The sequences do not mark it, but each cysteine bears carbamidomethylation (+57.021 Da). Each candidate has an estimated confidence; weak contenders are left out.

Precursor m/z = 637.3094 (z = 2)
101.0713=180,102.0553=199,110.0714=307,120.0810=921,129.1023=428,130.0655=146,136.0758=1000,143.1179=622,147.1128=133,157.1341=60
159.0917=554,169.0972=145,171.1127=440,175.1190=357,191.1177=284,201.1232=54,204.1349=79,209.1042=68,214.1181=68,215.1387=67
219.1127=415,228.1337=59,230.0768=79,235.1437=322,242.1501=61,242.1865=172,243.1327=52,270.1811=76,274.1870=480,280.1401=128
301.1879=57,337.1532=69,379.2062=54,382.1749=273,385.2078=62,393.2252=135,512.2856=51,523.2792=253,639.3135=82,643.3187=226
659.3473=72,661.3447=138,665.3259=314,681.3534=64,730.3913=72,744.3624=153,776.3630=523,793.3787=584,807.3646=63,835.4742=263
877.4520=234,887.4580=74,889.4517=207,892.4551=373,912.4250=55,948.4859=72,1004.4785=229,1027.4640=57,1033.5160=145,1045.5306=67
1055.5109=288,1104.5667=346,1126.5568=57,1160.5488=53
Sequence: FAYVQFEDVR (very likely)
Modified residues: none
Molecular formula: C60H84N14O17
Calculated mass: 1272.6139 Da
Bond coverage: 7 of 9
Residues the ladder does not order: F6-D8
Ions assigned:
mz,ion
175.1190,y1
274.1870,y2
665.3259,y5
793.3787,y6
892.4551,y7
1055.5109,y8
1126.5568,y9
219.1127,b2
382.1749,b3
776.3630,y6-NH3
191.1177,a2
228.1337,VQ internal
101.0713,immonium Q
102.0553,immonium E
120.0810,immonium F
136.0758,immonium Y

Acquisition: Sample from Homo sapiens. Experimental condition: run type: fraction series; strain: MHCC97H; material: cells; health: hepatocellular carcinoma; method: Q Exactive, data-dependent LC-MS/MS; fraction: fraction 6. For these spectra the fragmentation method was HCD.